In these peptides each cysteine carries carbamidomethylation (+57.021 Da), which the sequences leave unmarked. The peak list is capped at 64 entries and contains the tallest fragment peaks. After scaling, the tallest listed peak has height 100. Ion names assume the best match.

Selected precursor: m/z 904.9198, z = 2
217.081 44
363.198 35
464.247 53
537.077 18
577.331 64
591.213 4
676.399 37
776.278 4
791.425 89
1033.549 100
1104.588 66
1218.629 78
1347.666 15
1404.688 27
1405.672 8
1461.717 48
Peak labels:
- 363.198: y(3) +STR
- 464.247: y(4) +T
- 577.331: y(5) +L
- 676.399: y(6) +V
- 791.425: y(7) +D
- 1033.549: y(9) +EI
- 1104.588: y(10) +A
- 1218.629: y(11) +N
- 1347.666: y(12) +E
- 1404.688: y(13) +G
- 1461.717: y(14) +G
- 217.081: b(2) +TD
- 591.213: b(6)
- 776.278: b(8) +NA
Leading candidate: TDMGGENAEIDVLTSTR - high
Mods: none
Formula: C72H121N21O31S
Monoisotopic mass: 1807.8258 Da
Matched intensity: 96%
Bond coverage: 12 of 16
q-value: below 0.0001
Protein: Oxidoreductase, short chain dehydrogenase/reductase family (PP_0592, Q88QA2)
Residues: 185-201
Observed mass: 1807.825 Da
Order taken from the database: T1-D2, E9-I10, S15-R17

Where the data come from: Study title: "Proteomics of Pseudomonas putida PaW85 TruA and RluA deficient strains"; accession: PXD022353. The sample comes from Pseudomonas putida KT2440. The sample: strain: PaW85 (KT2440 isogenic); material: whole cells; genotype: wild type; medium: M9 glucose + casamino acids; time: mid-log phase. Proteins were digested with trypsin. Spectrometer: LTQ Orbitrap XL.